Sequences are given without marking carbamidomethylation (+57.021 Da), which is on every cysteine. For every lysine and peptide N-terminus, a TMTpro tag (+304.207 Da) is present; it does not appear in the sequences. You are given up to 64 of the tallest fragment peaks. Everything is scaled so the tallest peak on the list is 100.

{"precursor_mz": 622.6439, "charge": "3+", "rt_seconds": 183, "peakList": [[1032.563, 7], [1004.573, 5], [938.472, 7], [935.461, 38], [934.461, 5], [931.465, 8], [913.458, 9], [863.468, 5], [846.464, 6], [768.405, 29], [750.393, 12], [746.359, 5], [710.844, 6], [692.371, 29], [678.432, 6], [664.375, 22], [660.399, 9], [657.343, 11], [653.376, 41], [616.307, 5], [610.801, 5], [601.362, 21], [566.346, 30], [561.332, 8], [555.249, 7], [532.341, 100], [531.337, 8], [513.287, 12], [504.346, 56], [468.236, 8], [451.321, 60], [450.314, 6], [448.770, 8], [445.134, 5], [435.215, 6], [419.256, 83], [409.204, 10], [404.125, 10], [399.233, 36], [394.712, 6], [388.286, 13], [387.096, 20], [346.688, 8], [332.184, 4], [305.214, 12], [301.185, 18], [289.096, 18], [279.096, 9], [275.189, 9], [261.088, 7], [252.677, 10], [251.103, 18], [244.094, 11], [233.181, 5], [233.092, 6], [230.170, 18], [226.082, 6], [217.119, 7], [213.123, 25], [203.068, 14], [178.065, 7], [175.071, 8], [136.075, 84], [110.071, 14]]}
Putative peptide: GGICQDYDSDK (firm)
Modified residues: only the fixed ones
Precursor mass error: -1.3 ppm
Backbone bonds with an ion: 8 of 10
Observed mass: 1864.910 Da
Marked peaks:
mz,ion
136.075,imm Y
175.071,int(DS-28)
203.068,int(DS)
244.094,int(QD)
251.103,int(DY-28)
279.096,int(DY)
289.096,int(CQ)
305.214,cleaved tag
404.125,int(CQD)
419.256,b2
451.321,y1
504.346,a3
532.341,b3
566.346,y2
653.376,y3
664.375,a4
692.371,b4
750.393,y4-18
768.405,y4
913.458,y5-18
931.465,y5
935.461,b6

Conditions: Biological source: Homo sapiens. The sample: run type: fraction series; material: spinal cord tissue; extract: high-pH reversed-phase peptide fraction; fraction: 55. The digestion used trypsin. The instrument in this experiment was Orbitrap Astral; ions were fragmented by HCD.